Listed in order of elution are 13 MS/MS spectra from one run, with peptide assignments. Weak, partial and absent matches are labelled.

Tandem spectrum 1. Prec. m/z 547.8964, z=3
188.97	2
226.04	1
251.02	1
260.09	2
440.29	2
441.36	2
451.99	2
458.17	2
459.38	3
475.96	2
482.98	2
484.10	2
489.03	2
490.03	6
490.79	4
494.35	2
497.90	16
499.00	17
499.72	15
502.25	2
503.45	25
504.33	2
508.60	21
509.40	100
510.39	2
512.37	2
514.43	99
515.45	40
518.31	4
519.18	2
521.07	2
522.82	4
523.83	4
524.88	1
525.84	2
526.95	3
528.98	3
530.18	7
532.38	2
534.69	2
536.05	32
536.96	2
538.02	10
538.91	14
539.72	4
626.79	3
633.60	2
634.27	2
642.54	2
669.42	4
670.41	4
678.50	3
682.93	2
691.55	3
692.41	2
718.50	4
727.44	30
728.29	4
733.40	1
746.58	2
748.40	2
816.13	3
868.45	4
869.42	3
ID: STNSHQS(+79.97)STENELK
How sure: low, 50%
Other candidates: STNSHQSS(+79.97)TENELK, low, 40%; STNS(+79.97)HQSSTENELK, very low, 5%
The doubt is over which residue is modified.
Species: Mus musculus
Fragment matches under the best match: 260.09: y2, 494.35: y8^2, 503.45: y4, 504.33: y4 isotope, 509.40: y9-98^2, 626.79: y10^2, 670.41: y11^2, 678.50: y12-98^2, 727.44: y12^2

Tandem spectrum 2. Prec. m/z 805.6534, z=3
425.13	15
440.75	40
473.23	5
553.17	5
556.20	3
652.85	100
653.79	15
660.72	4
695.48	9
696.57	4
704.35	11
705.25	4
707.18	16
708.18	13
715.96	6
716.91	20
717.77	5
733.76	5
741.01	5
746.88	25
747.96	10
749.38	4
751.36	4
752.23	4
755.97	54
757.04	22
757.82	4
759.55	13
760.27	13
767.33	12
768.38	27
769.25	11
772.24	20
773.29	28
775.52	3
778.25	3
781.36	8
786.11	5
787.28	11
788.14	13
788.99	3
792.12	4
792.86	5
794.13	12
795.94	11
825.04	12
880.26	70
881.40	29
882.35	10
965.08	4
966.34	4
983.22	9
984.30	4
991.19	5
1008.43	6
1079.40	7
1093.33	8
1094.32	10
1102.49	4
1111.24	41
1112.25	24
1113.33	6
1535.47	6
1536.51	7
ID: SEM(+15.99)C(+57.02)ENSEQPQAQPET(+79.97)PTQK
How sure: medium, 80%
Other candidates: SEM(+15.99)C(+57.02)ENSEQPQAQPETPT(+79.97)QK, very low, 20%
The doubt is over which residue is modified.
Species: Mus musculus
Fragment matches under the best match: 440.75: y7^2, 473.23: y4, 556.20: y5-98, 652.85: y11^2, 704.35: b12^2, 716.91: y12^2, 767.33: b6, 768.38: b13^2, 773.29: precursor-98^3, 781.36: y13^2, 825.04: y14^2, 880.26: y7, 983.22: b8, 984.30: b8 isotope, 1008.43: y8, 1079.40: y9, 1093.33: b9-18, 1094.32: b9-17, 1111.24: b9, 1112.25: b9 isotope, 1535.47: b13, 1536.51: b13 isotope

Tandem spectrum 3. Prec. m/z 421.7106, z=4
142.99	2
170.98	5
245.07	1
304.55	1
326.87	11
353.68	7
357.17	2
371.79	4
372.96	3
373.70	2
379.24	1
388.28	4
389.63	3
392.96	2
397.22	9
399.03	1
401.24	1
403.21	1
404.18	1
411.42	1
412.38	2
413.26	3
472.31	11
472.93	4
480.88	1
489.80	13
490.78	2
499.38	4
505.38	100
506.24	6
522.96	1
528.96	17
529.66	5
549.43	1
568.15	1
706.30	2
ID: VAVVRT(+79.97)PPKS(+79.97)PSASK
How sure: medium, 70%
Other candidates: VAVVRT(+79.97)PPKSPSAS(+79.97)K, very low, 5%
The doubt is over which residue is modified.
Fragment matches under the best match: 170.98: b2, 326.87: y9^3, 397.22: precursor-98^4, 472.31: y5-17 or y12^3, 489.80: y9^2, 505.38: y13^3, 528.96: y14^3

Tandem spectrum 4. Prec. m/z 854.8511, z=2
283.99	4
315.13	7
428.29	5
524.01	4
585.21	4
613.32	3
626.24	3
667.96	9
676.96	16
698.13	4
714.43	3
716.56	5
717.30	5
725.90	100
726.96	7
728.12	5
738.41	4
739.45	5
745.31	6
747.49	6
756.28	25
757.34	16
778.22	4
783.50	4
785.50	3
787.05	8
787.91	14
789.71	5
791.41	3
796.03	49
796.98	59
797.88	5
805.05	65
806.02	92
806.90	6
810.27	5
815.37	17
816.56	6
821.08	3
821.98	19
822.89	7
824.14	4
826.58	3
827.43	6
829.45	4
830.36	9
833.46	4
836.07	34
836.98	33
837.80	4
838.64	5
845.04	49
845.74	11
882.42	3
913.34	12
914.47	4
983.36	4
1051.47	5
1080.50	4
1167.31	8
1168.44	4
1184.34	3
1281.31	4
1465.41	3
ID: EEPGESS(+79.97)PGDETVAPK
How sure: fairly high, 90%
Other candidates: EEPGES(+79.97)SPGDETVAPK, very low, 10%
The doubt is over which residue is modified.
Modified residues: phosphorylation on S7 | Molecular formula: C67H106N17O33P | Matched intensity: 39% | Species: Mus musculus | Order not shown by the fragments: P3-E5, P8-V13, P15-K16
Fragment matches under the best match: 315.13: y3, 524.01: b5-18, 626.24: y6-18, 676.96: y14-98^2 or y13^2, 698.13: b7-98, 725.90: y14^2, 778.22: b7-18, 796.03: b7, 806.02: precursor-98^2, 845.74: precursor-18^2, 913.34: y9, 914.47: y9 isotope, 1080.50: y10, 1167.31: y11, 1168.44: y11 isotope, 1465.41: b14

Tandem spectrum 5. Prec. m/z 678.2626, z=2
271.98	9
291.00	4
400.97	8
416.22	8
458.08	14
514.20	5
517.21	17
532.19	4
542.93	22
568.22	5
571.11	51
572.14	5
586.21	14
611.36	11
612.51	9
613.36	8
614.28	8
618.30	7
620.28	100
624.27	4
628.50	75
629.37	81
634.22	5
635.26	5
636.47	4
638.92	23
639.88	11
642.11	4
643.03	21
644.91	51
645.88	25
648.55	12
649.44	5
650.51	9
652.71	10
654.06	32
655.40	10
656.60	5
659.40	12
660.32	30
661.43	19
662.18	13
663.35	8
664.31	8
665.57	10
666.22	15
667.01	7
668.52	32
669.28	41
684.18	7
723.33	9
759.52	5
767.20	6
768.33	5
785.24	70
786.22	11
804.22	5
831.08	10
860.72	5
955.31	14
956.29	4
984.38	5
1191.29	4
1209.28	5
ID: (-17.03)-QC(+57.02)EGITS(+79.97)PEGSK
How sure: high, 99%
Modified residues: cyclisation to pyroglutamate on the N-terminus, carbamidomethylation on C2 and phosphorylation on S7 | Molecular formula: C51H83N14O25PS | Matched intensity: 38% | Species: Mus musculus | Order not shown by the fragments: Q1-C2, P8-E9, G10-S11
Fragment matches: 271.98: b2, 291.00: y3, 400.97: b3, 458.08: b4, 517.21: y5, 542.93: y10^2, 571.11: b5, 572.14: b5 isotope, 586.21: y6-98, 629.37: precursor-98^2, 666.22: y6-18, 669.28: precursor-18^2, 684.18: y6, 767.20: y7-18, 785.24: y7, 786.22: y7 isotope, 955.31: y9, 956.29: y9 isotope, 1191.29: b11-18, 1209.28: b11

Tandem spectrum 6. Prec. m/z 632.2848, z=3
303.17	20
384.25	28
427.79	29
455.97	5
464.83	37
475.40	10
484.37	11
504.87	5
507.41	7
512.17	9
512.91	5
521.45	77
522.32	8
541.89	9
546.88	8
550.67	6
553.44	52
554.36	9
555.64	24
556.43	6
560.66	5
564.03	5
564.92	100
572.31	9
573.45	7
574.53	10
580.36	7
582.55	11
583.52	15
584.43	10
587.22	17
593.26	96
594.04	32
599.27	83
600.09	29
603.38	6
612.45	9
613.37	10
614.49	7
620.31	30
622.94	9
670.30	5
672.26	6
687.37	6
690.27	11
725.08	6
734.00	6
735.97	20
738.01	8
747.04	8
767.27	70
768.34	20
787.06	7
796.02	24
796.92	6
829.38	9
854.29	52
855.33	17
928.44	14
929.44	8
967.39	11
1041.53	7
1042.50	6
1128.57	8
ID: SPERTEEVLSPDGS(+79.97)PSK
How sure: fairly high, 90%
Other candidates: SPERTEEVLSPDGSPS(+79.97)K, very low, 5%
The doubt is over which residue is modified.
Modified residues: phosphorylation on S14 | Molecular formula: C75H124N21O34P | Matched intensity: 53% | Species: Mus musculus | Order not shown by the fragments: S1-E7, D12-K17
Fragment matches under the best match: 384.25: y7^2, 427.79: y8^2, 464.83: b8^2, 475.40: y9-18^2, 484.37: y9^2, 521.45: b9^2, 564.92: b10^2, 572.31: y6-98, 599.27: precursor-98^3, 613.37: b11^2, 670.30: y6, 690.27: b13-18^2, 734.00: b14-98^2, 767.27: y7, 768.34: y7 isotope, 829.38: b7, 854.29: y8, 855.33: y8 isotope, 928.44: b8, 929.44: b8 isotope, 967.39: y9, 1041.53: b9, 1042.50: b9 isotope, 1128.57: b10

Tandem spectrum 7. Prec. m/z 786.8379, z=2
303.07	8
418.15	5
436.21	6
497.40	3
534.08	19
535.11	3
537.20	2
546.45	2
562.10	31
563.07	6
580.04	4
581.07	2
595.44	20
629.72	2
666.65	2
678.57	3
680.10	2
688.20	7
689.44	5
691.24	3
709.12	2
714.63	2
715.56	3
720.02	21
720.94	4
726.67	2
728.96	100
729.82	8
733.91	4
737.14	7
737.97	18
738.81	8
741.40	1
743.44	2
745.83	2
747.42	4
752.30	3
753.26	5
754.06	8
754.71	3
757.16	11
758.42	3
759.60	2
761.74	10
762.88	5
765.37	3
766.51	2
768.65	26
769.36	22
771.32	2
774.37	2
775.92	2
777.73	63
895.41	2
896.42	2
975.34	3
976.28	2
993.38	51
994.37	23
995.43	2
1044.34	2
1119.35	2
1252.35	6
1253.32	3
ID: ESS(+79.97)PVPS(+79.97)PTLDRK
How sure: fairly high, 85%
Other candidates: ESS(+79.97)PVPSPT(+79.97)LDRK, very low, 10%
The doubt is over which residue is modified.
Modified residues: phosphorylation on S3 and phosphorylation on S7 | Molecular formula: C60H103N17O28P2 | Matched intensity: 56% | Species: Mus musculus | Order not shown by the fragments: E1-S3, P4-V5, P6-S7, P8-L10, R12-K13
Fragment matches under the best match: 303.07: y2, 418.15: y3, 497.40: y8^2, 562.10: b5-18, 563.07: b5-18 isotope, 580.04: b5, 581.07: b5 isotope, 595.44: y10^2, 728.96: y6, 729.82: y6 isotope, 737.97: precursor-98^2, 777.73: precursor-18^2, 895.41: y8-98, 975.34: y8-18, 993.38: y8, 1252.35: b11-18, 1253.32: b11-18 isotope

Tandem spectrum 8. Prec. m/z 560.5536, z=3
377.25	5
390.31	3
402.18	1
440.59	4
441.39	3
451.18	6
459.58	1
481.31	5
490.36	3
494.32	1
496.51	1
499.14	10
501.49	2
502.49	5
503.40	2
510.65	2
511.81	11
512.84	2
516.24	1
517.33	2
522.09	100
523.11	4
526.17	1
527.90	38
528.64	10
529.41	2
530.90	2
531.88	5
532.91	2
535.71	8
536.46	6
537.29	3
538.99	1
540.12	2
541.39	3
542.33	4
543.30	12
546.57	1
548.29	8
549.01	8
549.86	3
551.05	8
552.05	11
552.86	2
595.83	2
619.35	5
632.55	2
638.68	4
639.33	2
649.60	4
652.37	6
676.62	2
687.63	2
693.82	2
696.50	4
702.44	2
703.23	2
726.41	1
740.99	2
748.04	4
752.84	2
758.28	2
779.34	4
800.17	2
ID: T(+79.97)PEDGGYTC(+57.02)EITEK
How sure: fairly high, 95%
Modified residues: phosphorylation on T1 and carbamidomethylation on C9 | Molecular formula: C66H103N16O31PS | Matched intensity: 47% | Species: Mus musculus | Order not shown by the fragments: T1-G5, G6-Y7, T12-K14
Fragment matches: 377.25: y3, 490.36: y4, 522.09: y8^2 or b9-18^2, 527.90: precursor-98^3, 551.05: y9^2, 552.05: a5, 619.35: y5, 779.34: y6, 800.17: b7

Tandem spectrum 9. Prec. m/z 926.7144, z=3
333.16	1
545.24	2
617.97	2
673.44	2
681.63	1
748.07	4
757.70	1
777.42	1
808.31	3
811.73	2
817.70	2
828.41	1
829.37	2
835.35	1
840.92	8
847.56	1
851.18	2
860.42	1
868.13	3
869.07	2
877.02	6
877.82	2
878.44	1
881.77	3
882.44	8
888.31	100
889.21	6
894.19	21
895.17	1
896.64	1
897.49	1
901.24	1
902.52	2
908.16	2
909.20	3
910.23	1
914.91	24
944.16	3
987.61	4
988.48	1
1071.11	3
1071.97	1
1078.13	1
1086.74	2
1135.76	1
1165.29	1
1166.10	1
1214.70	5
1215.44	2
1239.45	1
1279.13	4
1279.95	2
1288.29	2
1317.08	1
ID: EESYES(+79.97)SGEHESLTMESLKPDEGK
How sure: low, 60%
Other candidates: EESYESS(+79.97)GEHESLTMESLKPDEGK, very low, 15%; EES(+79.97)YESSGEHESLTMESLKPDEGK, very low, 10%; EESY(+79.97)ESSGEHESLTMESLKPDEGK, very low, 5%
The doubt is over which residue is modified.
Species: Mus musculus
Fragment matches under the best match: 673.44: y6, 840.92: y22^3, 894.19: precursor-98^3, 944.16: y17^2, 987.61: y18^2, 1071.11: y19^2, 1214.70: b21-18^2, 1215.44: b10, 1279.13: b22-18^2

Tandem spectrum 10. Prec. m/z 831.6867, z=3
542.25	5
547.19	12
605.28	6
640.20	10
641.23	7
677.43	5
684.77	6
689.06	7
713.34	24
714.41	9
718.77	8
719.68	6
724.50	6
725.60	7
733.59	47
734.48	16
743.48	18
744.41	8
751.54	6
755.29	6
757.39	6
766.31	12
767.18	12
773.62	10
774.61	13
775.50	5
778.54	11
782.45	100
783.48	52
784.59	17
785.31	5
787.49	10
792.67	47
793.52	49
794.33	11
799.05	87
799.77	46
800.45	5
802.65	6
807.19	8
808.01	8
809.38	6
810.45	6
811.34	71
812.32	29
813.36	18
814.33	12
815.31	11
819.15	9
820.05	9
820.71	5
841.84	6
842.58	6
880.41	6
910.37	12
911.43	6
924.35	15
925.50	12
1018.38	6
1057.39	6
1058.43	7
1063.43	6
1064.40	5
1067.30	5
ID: VKAS(+79.97)PITNDGEDEFVPS(+79.97)DGLDK
How sure: fairly high, 90%
Other candidates: VKASPIT(+79.97)NDGEDEFVPS(+79.97)DGLDK, very low, 10%
The doubt is over which residue is modified.
Modified residues: phosphorylation on S4 and phosphorylation on S17 | Molecular formula: C100H159N25O45P2 | Matched intensity: 30% | Species: Mus musculus | Order not shown by the fragments: V1-G10, E11-E13, P16-S17, D18-K22
Fragment matches under the best match: 547.19: y5, 605.28: b12-98^2, 713.34: y7-98, 718.77: b13^2, 743.48: b14-98^2, 792.67: b14^2 or b15-98^2, 799.05: precursor-98^3, 811.34: y7, 910.37: y8, 911.43: y8 isotope, 1057.39: y9, 1063.43: b10

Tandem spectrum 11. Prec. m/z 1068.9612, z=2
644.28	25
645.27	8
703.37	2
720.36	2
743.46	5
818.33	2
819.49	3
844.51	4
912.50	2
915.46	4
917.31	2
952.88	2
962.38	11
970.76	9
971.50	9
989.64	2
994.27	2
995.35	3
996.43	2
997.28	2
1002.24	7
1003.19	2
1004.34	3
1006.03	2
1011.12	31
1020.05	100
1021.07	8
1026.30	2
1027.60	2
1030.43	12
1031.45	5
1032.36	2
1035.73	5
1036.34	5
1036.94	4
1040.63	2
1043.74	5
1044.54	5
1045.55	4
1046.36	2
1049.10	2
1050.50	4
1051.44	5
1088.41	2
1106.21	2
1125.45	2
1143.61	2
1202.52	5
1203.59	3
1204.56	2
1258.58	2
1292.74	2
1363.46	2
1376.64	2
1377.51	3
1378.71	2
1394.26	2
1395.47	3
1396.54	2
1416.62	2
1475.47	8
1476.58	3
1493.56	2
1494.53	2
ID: KSS(+79.97)TVS(+79.97)EDVEATVPMLQR
How sure: very low, 20%
Other candidates: KS(+79.97)S(+79.97)TVSEDVEATVPMLQR, very low, 20%; KSS(+79.97)T(+79.97)VSEDVEATVPMLQR, very low, 15%; KSST(+79.97)VS(+79.97)EDVEATVPMLQR, very low, 15%
The doubt is over which residue is modified.
Fragment matches under the best match: 644.28: y5, 645.27: y5 isotope, 743.46: y6, 844.51: y7, 915.46: y8, 994.27: b8, 995.35: b9-98, 996.43: b9-98 isotope, 1020.05: precursor-98^2, 1027.60: y9-17, 1143.61: y10, 1377.51: b12-17, 1395.47: b13-98, 1396.54: b13-98 isotope, 1475.47: b13-18, 1493.56: b13, 1494.53: b13 isotope

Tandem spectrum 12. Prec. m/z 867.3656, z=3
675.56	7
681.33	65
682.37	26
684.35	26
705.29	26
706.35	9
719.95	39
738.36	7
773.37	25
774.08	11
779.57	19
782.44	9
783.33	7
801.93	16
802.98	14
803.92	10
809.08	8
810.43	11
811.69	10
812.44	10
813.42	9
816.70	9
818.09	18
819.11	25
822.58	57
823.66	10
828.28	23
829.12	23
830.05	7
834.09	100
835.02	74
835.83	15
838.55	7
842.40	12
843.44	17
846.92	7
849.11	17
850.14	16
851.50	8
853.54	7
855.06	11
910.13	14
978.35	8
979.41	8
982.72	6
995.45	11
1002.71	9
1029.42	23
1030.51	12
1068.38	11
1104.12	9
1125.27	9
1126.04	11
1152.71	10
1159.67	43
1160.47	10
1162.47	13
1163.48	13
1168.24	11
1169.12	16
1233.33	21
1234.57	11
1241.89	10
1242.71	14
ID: EKEPAEGNES(+79.97)SEAPSPVNAMNSFV
How sure: low, 40%
Other candidates: EKEPAEGNESS(+79.97)EAPSPVNAMNSFV, very low, 35%; EKEPAEGNESSEAPS(+79.97)PVNAMNSFV, very low, 10%
The doubt is over which residue is modified.
Species: Mus musculus
Fragment matches under the best match: 684.35: b6 or b12^2, 719.95: b13^2, 782.44: y7, 811.69: b16-98^2 or b15^2, 838.55: b8-17, 910.13: b17^2, 978.35: y9, 1002.71: b19^2, 1125.27: b21^2, 1159.67: b22-18^2, 1162.47: y11

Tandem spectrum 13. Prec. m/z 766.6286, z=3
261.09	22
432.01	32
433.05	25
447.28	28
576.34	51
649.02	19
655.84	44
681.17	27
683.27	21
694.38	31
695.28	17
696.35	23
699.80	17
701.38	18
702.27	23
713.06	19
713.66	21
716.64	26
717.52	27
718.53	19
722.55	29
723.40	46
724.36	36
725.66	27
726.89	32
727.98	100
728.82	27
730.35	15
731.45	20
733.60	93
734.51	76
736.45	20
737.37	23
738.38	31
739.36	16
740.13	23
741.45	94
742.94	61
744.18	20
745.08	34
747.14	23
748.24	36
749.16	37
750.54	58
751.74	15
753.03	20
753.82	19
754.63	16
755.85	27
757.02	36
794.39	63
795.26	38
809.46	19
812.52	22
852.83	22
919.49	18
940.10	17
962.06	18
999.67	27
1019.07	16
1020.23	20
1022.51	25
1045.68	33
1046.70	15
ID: S(+79.97)PESLSS(+79.97)PAMEDLAM(+15.99)EWGGK
How sure: low, 50%
Other candidates: SPES(+79.97)LSS(+79.97)PAMEDLAM(+15.99)EWGGK, very low, 20%; S(+79.97)PESLS(+79.97)SPAMEDLAM(+15.99)EWGGK, very low, 5%; S(+79.97)PES(+79.97)LSSPAMEDLAM(+15.99)EWGGK, very low, 5%
The doubt is over which residue is modified.
Species: Mus musculus
Fragment matches under the best match: 261.09: y3, 447.28: y4, 576.34: y5, 681.17: b6, 696.35: b12^2, 723.40: y6, 753.03: b13^2, 794.39: y7, 795.26: y7 isotope, 809.46: y14^2, 852.83: y15^2 or b15-18^2, 1022.51: y9

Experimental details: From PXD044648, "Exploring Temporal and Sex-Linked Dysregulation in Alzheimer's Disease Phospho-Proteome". Material from Mus musculus was analysed. The sample: material: hippocampus; time: 9 months of age; extract: TiO2-enriched phosphopeptides. Proteins were digested with trypsin. Instrument used: LTQ Orbitrap Elite. Fragmentation used: CID. Fragment tolerance: 0.5 m/z.